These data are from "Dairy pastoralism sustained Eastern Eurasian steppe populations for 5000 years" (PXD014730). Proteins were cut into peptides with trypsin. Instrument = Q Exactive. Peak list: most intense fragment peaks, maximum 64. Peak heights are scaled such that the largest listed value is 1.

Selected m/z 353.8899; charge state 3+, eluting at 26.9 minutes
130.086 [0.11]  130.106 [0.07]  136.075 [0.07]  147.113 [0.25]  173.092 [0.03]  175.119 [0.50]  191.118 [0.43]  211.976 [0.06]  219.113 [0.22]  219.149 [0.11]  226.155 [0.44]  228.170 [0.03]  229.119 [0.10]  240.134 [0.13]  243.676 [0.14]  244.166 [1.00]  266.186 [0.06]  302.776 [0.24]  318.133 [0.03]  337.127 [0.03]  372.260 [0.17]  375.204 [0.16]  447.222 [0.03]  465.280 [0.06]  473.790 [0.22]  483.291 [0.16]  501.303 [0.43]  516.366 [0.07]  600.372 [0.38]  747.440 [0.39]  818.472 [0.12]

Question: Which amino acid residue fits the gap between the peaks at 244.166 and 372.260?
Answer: The separation is 128.094, consistent with lysine (K) at residue mass 128.095.

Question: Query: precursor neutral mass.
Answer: The calculation (m/z − 1.00728) × 3 returns 1058.648 Da.

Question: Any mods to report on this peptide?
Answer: No.

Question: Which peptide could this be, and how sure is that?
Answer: IKAFVEKPK (near certain)

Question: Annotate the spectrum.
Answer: y1-NH3 130.086, y1 147.113, int AF-CO 191.118, int AF 219.113, y2-H2O 226.155, int VE 229.119, y2 244.166, y3 372.260, int AFVE 447.222, y8-NH3^2+ 465.280, y8^2+ 473.790, y4-H2O 483.291, y4 501.303, y5 600.372, y6 747.440, y7 818.472